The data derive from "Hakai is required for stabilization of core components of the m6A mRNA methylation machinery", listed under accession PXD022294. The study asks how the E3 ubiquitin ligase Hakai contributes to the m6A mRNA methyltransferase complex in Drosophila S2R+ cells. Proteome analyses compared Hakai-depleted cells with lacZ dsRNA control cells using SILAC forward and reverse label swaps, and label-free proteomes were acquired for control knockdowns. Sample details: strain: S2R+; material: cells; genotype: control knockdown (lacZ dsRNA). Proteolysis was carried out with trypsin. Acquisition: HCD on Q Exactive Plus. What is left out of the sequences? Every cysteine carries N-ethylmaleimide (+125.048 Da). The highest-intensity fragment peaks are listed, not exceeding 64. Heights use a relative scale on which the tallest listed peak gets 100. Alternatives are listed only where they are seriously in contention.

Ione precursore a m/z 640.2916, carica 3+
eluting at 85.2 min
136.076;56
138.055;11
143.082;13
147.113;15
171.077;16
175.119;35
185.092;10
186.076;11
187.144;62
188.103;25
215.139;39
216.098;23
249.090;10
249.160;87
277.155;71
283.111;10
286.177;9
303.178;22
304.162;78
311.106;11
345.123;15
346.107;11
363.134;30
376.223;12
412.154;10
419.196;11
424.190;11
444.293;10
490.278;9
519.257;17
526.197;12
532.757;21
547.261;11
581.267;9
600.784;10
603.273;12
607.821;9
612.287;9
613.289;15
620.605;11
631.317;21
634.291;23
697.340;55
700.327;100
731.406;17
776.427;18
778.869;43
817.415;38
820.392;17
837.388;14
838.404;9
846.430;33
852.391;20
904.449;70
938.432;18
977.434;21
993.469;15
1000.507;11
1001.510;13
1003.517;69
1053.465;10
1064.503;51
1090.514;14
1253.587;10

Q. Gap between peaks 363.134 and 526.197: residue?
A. The peaks are 163.063 apart, matching tyrosine (Y) with residue mass 163.063.

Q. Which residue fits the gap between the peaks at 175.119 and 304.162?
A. The distance between the peaks is 129.043, which fits the residue mass of glutamine (Q) with deamidation, 129.043.

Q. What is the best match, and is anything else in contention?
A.
  NTM(+15.99)YIGADVTHPSPDQ(+0.98)R (prob. 0.90)

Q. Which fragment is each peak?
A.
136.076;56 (imm(Y))
138.055;11 (n/a)
143.082;13 (n/a)
147.113;15 (n/a)
171.077;16 (n/a)
175.119;35 (y1)
185.092;10 (n/a)
186.076;11 (n/a)
187.144;62 (n/a)
188.103;25 (a2)
215.139;39 (n/a)
216.098;23 (b2)
249.090;10 (n/a)
249.160;87 (n/a)
277.155;71 (n/a)
283.111;10 (n/a)
286.177;9 (n/a)
303.178;22 (n/a)
304.162;78 (y2)
311.106;11 (n/a)
345.123;15 (b3-H2O)
346.107;11 (b3-NH3)
363.134;30 (b3)
376.223;12 (n/a)
412.154;10 (int(TM(+15.99)Y))
419.196;11 (n/a)
424.190;11 (int(M(+15.99)YI))
444.293;10 (n/a)
490.278;9 (n/a)
519.257;17 (y9^2)
526.197;12 (b4)
532.757;21 (n/a)
547.261;11 (n/a)
581.267;9 (n/a)
600.784;10 (n/a)
603.273;12 (y5)
607.821;9 (n/a)
612.287;9 (y11^2)
613.289;15 (n/a)
620.605;11 (n/a)
631.317;21 (n/a)
634.291;23 (prec-H2O^3)
697.340;55 (y13^2)
700.327;100 (y6)
731.406;17 (n/a)
776.427;18 (n/a)
778.869;43 (y14^2)
817.415;38 (n/a)
820.392;17 (y15-CH4SO^2)
837.388;14 (y7)
838.404;9 (n/a)
846.430;33 (n/a)
852.391;20 (y15^2)
904.449;70 (n/a)
938.432;18 (y8)
977.434;21 (n/a)
993.469;15 (n/a)
1000.507;11 (n/a)
1001.510;13 (n/a)
1003.517;69 (n/a)
1053.465;10 (n/a)
1064.503;51 (n/a)
1090.514;14 (n/a)
1253.587;10 (n/a)

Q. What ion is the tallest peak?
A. Ion y6 is the peak at m/z 700.327: the last 6 residues (PSPDQR), charge 1+.